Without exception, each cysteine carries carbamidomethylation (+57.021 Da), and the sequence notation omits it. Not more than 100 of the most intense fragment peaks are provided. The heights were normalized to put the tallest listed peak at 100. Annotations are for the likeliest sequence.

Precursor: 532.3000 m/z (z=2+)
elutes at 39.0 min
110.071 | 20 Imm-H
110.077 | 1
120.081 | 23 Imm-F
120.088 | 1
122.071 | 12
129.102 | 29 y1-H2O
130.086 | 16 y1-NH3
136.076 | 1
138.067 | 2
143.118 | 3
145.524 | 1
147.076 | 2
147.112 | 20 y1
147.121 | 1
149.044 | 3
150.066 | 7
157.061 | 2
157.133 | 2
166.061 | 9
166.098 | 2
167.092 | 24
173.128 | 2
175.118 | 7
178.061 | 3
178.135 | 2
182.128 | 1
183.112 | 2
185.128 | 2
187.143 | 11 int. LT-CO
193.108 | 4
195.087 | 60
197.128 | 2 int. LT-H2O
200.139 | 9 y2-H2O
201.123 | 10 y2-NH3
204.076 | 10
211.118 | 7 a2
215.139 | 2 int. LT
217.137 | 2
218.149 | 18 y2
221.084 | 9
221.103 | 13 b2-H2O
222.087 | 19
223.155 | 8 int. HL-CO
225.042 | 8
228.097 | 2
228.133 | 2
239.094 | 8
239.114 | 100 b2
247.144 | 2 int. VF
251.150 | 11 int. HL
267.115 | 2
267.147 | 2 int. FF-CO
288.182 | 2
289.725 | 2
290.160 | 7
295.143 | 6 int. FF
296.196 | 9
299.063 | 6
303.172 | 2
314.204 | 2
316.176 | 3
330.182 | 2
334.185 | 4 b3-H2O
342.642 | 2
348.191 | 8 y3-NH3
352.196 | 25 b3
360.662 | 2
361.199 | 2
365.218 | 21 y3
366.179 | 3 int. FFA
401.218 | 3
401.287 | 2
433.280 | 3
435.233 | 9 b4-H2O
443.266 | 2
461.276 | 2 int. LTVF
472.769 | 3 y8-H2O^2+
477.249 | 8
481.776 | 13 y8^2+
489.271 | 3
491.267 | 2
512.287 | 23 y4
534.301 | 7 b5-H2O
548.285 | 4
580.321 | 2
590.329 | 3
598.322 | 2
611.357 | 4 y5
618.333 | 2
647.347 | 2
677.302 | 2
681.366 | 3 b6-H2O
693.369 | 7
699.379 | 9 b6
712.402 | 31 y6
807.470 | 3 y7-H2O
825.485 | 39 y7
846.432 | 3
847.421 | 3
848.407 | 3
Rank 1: THLTVFFAK (prob. 0.99)
PTMs: none
Mass error: -0.7 ppm
Intensity explained: 62%
Protein: Ubiquitin carboxyl-terminal hydrolase MINDY-3 (MINDY3, Q9H8M7)
Species: Homo sapiens
Measured neutral mass: 1062.585 Da
Order not shown by the fragments: none

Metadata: Sample organism: Homo sapiens. Fragmentation type: HCD.